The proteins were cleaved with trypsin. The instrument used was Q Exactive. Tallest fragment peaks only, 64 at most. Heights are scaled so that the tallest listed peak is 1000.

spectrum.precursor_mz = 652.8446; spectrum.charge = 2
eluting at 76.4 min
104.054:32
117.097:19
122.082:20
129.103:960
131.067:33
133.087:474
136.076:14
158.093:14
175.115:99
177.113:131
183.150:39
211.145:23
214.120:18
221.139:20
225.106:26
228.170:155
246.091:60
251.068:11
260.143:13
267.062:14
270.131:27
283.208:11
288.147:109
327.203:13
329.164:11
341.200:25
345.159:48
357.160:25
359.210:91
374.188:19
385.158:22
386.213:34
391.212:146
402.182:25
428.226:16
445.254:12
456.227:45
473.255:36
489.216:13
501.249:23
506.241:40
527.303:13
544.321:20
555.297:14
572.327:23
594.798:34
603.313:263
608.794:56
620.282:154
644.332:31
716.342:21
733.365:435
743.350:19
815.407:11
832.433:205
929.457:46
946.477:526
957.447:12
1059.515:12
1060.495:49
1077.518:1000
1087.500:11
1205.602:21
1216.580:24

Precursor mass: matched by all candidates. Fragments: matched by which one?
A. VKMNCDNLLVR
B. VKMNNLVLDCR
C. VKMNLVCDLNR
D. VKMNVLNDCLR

D, VKMNVLNDCLR.

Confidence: confident, 99%
Explained peaks: {"imm M": 104.05, "y1-NH3": 158.09, "b2-NH3": 211.15, "int. NV": 214.12, "b2": 228.17, "int. MN": 246.09, "int. KM": 260.14, "int. NVL": 327.20, "b3-H2O": 341.20, "int. MNV": 345.16, "b3": 359.21, "y3-NH3": 374.19, "y3": 391.21, "b4-NH3": 456.23, "b4": 473.26, "y4-NH3": 489.22, "y4": 506.24, "b5-NH3": 555.30, "b5": 572.33, "y10-NH3^2+": 594.80, "y10^2+": 603.31, "y5": 620.28, "precursor-NH3^2+": 644.33, "y6-NH3": 716.34, "y6": 733.37, "y7-NH3": 815.41, "y7": 832.43, "y8-NH3": 929.46, "y8": 946.48, "y9-H2O": 1059.52, "y9-NH3": 1060.50, "y9": 1077.52, "y10": 1205.60}